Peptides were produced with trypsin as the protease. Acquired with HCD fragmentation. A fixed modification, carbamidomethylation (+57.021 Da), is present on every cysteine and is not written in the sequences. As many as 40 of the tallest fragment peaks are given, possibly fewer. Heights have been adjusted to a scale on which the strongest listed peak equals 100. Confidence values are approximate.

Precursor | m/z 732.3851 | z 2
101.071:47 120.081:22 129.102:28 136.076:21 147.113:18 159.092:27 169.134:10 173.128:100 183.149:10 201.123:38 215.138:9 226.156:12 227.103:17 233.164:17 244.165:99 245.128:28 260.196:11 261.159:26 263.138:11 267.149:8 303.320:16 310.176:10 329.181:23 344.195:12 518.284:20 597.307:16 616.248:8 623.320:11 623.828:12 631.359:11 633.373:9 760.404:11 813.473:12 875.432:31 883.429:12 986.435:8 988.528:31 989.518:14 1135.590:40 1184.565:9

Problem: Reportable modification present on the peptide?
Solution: None.

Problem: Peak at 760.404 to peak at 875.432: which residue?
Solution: With a residue mass of 115.027, aspartate (D) matches the gap of 115.028.

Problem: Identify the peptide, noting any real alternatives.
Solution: {"SLQFLDELEELK": "99%"}

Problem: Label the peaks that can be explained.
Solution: y(1) (147.113); y(2) (260.196); y(4) (518.284); y(5) (631.359); y(6) (760.404); y(7) (875.432); y(8) (988.528); y(9) (1135.590); b(2) (201.123); b(3) (329.181); y(1)-H2O (129.102); y(10)-H2O^2 (623.320); a(2) (173.128); internal FL-CO (233.164); internal FL (261.159); immonium Q (101.071); immonium F (120.081)

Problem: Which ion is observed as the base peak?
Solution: Identity of m/z 173.128: a(2) - the first 2 residues (SL), charge 1+, minus CO.

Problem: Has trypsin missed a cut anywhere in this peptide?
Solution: No missed cleavages.

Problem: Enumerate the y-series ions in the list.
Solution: y1, y2, y4, y5, y6, y7, y8 and y9.